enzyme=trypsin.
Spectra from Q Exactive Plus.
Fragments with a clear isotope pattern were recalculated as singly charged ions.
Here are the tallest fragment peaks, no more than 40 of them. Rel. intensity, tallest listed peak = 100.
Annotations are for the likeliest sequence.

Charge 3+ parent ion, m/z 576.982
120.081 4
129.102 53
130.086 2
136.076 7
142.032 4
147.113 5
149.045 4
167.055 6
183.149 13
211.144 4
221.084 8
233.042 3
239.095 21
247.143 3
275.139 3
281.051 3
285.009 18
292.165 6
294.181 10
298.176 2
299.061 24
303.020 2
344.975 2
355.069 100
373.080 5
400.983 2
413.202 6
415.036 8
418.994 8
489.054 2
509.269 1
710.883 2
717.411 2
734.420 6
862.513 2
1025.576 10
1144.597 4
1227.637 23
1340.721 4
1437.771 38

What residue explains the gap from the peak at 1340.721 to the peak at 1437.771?
Between the peaks lies a gap of 97.050, matching proline (P), for which the residue mass is 97.053.

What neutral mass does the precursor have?
From (m/z − 1.00728) × 3 we get 1727.924 Da.

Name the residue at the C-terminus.
Lysine, K.

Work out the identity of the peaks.
147.113 y1, 294.181 y2, 734.420 y6, 862.513 y7, 1025.576 y8, 1227.637 y10, 1340.721 y11, 1437.771 y12, 292.165 b2, 129.102 y1-18, 130.086 y1-17, 710.883 y12-17^2+, 275.139 b2-17, 298.176 internal PIS, 413.202 internal PISD, 120.081 F immonium, 136.076 Y immonium

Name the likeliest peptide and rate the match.
YKPISDYKNNLVFK
Match confidence: firm

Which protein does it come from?
Carboxyl-terminal processing protease (SAMN05444388_101511, A0A1M5GQG6), residues 650 to 663.